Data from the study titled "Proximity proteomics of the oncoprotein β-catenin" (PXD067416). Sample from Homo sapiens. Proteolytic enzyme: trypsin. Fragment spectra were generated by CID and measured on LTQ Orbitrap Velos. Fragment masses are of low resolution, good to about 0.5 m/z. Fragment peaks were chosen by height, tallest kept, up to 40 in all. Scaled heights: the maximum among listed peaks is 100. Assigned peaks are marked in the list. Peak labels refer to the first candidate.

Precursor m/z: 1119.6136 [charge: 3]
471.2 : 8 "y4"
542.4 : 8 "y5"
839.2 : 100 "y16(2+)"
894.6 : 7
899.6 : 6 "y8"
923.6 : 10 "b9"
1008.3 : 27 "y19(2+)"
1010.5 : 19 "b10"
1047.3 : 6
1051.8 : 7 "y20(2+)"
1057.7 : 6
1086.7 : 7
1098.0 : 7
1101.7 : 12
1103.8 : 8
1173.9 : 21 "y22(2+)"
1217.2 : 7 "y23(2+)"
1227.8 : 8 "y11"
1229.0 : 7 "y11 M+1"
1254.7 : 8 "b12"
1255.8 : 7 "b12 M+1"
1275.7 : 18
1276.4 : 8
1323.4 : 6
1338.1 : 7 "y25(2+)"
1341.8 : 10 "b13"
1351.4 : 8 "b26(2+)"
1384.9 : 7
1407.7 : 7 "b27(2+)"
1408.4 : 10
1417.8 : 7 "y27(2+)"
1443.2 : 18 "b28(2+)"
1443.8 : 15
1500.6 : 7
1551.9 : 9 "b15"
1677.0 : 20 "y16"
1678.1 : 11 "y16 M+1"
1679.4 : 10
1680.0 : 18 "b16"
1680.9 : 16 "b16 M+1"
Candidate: LQPPSGTELSPFSPIQPPAAITQVMLLANPLK via the M+1 peak [90%]
Calculated monoisotopic mass: 3354.8261 Da; Explained intensity: 73%; Cleavages seen: 13 of 31; From protein: ADP-ribosylation factor-binding protein GGA3 (GGA3, Q9NZ52); Location: 656-687; Organism: Homo sapiens; Precursor neutral mass: 3355.819 Da (M+1 peak); Order not shown by the fragments: L1-S5, G6-T7, E8-L9, P11-F12, P14-I15, P17-I21, T22-V24, M25-L26, N29-K32